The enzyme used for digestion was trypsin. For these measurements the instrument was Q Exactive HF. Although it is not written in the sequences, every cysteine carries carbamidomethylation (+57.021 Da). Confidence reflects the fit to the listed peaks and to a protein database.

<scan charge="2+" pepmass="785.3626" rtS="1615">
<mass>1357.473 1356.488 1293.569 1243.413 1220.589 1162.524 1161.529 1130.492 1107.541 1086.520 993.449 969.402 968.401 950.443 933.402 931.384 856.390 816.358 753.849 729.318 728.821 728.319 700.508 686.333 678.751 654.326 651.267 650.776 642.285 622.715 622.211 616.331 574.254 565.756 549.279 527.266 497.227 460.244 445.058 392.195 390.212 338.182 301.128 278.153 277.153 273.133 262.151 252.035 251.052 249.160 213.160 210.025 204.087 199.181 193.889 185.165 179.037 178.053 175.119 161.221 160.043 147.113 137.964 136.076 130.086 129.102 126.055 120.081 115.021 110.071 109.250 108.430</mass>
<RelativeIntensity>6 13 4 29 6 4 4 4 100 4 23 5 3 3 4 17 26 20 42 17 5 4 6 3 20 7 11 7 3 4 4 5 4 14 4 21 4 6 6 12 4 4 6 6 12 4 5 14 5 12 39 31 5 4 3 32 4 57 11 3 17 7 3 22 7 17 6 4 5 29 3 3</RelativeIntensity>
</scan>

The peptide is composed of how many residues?
13 amino acid residues.

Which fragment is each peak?
147.113,y1
278.153,y2
392.195,y4
654.326,y6
856.390,y8
993.449,y9
497.227,y9++
1130.492,y10
565.756,y10++
1293.569,y11
728.821,y12++
277.153,b2
129.102,y1-H2O
130.086,y1-NH3
249.160,a2
110.071,H immonium
136.076,Y immonium

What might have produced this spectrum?
IYYHHSDYVGGMK
Confidence: confident

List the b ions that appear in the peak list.
b2.

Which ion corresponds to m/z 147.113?
m/z 147.113 is y1: the last residue (K), charge 1+.

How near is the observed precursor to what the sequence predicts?
By calculation the m/z is 785.3614, which means an error of +1.6 ppm.

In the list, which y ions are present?
y1, y2, y4, y6, y8, y9, y10, y11 and y12.